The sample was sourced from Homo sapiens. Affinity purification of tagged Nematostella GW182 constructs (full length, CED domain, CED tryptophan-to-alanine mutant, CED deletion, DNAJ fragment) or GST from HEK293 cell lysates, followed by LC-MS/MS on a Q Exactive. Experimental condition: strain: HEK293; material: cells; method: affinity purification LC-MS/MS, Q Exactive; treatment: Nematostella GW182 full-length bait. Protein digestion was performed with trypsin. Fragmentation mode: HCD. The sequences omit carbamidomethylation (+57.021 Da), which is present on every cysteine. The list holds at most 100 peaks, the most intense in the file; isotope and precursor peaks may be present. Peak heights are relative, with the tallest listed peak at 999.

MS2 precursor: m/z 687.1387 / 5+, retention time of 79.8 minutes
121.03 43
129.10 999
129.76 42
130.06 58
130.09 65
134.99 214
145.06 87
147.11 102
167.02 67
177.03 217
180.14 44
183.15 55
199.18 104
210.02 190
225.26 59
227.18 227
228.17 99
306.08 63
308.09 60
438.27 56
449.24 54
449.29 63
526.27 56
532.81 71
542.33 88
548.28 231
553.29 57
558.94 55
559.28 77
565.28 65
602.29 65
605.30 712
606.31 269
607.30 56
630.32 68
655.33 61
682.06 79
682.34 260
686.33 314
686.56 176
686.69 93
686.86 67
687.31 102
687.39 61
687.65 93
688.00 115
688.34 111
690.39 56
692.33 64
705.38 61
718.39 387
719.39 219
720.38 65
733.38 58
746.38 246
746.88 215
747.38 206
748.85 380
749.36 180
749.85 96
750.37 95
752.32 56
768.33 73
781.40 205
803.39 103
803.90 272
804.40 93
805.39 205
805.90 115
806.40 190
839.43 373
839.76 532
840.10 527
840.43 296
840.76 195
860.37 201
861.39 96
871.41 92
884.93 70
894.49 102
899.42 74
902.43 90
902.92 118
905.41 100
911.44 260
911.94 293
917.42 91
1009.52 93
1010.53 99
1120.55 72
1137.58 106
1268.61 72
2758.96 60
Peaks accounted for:
m/z 147.11: y1
m/z 438.27: y3
m/z 553.29: y4
m/z 682.34: y5
m/z 781.40: y6
m/z 894.49: y7
m/z 1009.52: y8
m/z 1137.58: y9
m/z 1268.61: y10
m/z 748.85: y12²⁺
m/z 805.39: y13²⁺
m/z 871.41: y22³⁺
m/z 548.28: b4
m/z 605.30: b5
m/z 718.39: b6
m/z 746.38: b13²⁺
m/z 911.44: b16²⁺
m/z 129.10: y1-H2O
m/z 130.09: y1-NH3
m/z 1120.55: y9-NH3
m/z 630.32: b11-NH3²⁺
m/z 902.43: b16-H2O²⁺
m/z 902.92: b16-NH3²⁺
m/z 690.39: a6
m/z 606.31: b5 13C
m/z 719.39: b6 13C
m/z 746.88: b13²⁺ 13C
m/z 747.38: b13²⁺ 13C2
m/z 749.36: y12²⁺ 13C
m/z 805.90: y13²⁺ 13C
m/z 806.40: y13²⁺ 13C2
m/z 911.94: b16²⁺ 13C
m/z 1010.53: y8 13C
Proposed sequence: RYLDGLTAERTSQNSELNNMQDLVEDYKK at M+1, high, 90%
Theoretical neutral mass: 3429.6471 Da | Share of listed intensity explained: 49% | Protein's organism: Homo sapiens | Measured neutral mass: 3430.657 Da (M+1 peak) | Residues whose order the peaks leave open: R1-D4, A8-Q13, N14-E16, Y27-K28